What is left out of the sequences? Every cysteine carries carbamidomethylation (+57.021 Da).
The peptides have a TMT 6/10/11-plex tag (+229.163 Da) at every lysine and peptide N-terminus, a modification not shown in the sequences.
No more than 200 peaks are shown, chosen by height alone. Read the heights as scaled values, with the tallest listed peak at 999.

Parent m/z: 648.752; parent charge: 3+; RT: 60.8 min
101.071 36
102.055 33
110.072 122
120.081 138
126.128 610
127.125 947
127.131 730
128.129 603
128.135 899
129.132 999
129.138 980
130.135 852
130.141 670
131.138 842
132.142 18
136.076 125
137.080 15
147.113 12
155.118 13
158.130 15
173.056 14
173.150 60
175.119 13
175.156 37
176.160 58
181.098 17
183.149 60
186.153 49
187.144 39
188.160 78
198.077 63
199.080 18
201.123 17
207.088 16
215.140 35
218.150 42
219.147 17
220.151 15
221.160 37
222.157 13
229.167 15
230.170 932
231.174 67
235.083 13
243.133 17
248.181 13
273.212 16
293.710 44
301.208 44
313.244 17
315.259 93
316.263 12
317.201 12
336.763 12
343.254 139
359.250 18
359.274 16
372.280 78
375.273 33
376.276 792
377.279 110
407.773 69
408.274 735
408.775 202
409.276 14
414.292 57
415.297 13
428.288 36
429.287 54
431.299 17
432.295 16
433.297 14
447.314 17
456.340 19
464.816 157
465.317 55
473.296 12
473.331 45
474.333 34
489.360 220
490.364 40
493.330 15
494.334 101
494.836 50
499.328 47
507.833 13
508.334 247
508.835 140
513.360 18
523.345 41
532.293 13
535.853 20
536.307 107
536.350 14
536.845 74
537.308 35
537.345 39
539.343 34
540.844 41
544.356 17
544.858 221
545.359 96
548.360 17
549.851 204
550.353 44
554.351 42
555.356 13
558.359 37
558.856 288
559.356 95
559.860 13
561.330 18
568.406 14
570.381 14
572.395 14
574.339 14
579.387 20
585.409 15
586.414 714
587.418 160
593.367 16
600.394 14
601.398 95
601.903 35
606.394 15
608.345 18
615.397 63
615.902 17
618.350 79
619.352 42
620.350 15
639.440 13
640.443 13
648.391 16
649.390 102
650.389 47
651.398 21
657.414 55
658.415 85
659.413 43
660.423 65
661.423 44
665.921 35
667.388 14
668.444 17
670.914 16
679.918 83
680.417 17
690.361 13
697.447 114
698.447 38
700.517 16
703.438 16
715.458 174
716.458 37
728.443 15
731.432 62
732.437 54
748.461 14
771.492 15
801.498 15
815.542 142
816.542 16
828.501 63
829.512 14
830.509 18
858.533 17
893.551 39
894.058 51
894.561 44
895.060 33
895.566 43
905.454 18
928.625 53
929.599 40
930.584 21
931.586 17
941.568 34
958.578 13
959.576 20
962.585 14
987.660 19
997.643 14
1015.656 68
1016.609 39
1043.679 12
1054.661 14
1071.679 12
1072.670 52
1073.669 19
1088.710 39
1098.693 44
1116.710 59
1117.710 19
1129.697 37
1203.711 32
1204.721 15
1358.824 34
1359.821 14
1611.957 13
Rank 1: IKDLSTIEPLK (confidence 50%); alternatively LKDISTLEPLK (confidence 50%)
The I/L forms fit the peaks equally well.
Measured neutral mass: 1943.234 Da
Ions assigned for the first candidate:
mz,ion
129.132,reporter
129.138,reporter
127.125,reporter
230.170,cleaved tag
128.135,reporter
130.135,reporter
131.138,reporter
376.276,y1
408.274,b3(2+)
127.131,reporter
586.414,y3
130.141,reporter
126.128,reporter
128.129,reporter
558.856,b6(2+)
508.334,b5(2+)
489.360,y2
549.851,b6-H2O(2+)
408.775,b3(2+) isotope
715.458,y4
587.418,y3 isotope
464.816,b4(2+)
815.542,b3
508.835,b5(2+) isotope
343.254,b1
697.447,y4-H2O
377.279,y1 isotope
559.356,b6(2+) isotope
315.259,a1
679.918,b8(2+)
1015.656,b5
231.174,cleaved tag isotope
615.397,b7(2+)
1116.710,b6
465.317,b4(2+) isotope
928.625,b4
499.328,b5-H2O(2+)
550.353,b6-H2O(2+) isotope
1098.693,b6-H2O
293.710,y3(2+)
490.364,y2 isotope
1088.710,a6
187.144,int. TI-CO
698.447,y4-H2O isotope
716.458,y4 isotope
1129.697,y8
215.140,int. TI
1358.824,b8
102.055,imm. E
987.660,a5
1117.710,b6 isotope
359.250,y1-NH3
132.142,reporter isotope
243.133,int. IE
615.902,b7(2+) isotope
201.123,int. LS
680.417,b8(2+) isotope
670.914,b8-H2O(2+)
816.542,b3 isotope
700.517,b2
728.443,b9(2+)
801.498,y10(2+)
606.394,b7-H2O(2+)
409.276,b3(2+) 2nd isotope
1359.821,b8 isotope
997.643,b5-H2O
568.406,y3-H2O
559.860,b6(2+) 2nd isotope
473.296,int. KD
316.263,a1 isotope

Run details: The specimen is from Mus musculus. Recorded for this sample: material: skeletal muscle. Proteolytic enzyme: trypsin. The instrument in this experiment was Q Exactive HF.